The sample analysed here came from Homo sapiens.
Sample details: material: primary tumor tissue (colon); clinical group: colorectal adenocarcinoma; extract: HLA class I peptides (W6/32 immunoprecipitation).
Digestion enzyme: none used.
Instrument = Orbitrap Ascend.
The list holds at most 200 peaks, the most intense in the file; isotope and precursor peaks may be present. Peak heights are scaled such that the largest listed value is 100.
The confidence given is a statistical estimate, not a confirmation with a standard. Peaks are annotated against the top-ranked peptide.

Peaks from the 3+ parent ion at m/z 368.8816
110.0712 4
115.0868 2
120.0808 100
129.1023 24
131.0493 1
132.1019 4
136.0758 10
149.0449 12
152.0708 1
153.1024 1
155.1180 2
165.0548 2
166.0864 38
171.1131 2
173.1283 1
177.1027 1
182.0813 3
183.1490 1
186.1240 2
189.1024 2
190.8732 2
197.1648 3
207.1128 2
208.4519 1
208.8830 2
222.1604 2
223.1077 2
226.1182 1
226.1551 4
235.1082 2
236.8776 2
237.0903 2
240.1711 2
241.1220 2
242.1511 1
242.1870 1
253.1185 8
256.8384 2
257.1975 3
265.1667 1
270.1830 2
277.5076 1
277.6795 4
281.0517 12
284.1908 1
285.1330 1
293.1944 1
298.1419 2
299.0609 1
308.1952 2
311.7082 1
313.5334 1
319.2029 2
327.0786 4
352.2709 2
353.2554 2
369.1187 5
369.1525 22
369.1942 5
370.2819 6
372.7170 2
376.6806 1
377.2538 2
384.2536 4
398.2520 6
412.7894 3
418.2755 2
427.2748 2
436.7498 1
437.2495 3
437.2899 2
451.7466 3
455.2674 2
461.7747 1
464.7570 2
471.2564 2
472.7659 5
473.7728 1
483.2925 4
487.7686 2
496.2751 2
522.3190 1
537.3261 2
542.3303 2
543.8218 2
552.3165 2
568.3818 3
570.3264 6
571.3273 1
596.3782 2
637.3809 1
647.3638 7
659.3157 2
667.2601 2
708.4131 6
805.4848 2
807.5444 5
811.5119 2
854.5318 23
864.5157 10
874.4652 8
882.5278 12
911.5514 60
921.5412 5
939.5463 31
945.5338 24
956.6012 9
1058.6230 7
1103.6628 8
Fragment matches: y1 at 166.0864, y2 at 223.1077, y8^2 at 496.2751, b2 at 242.1511, b3 at 398.2520, b4^2 at 277.6795, b7 at 882.5278, b8 at 939.5463, b4-17 at 537.3261, b7-18 at 864.5157, b8-18 at 921.5412, a7 at 854.5318, a8 at 911.5514, F immonium at 120.0808
First choice: IQRRIQSGF - near certain, 99%
Elemental formula: C48H81N17O13 | Theoretical neutral mass: 1103.6200 Da | Precursor mass error: +2.7 ppm | Explained intensity: 47% | Backbone bonds with an ion: 6 of 8 | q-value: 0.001 | Stretches of unproven order: I5-S7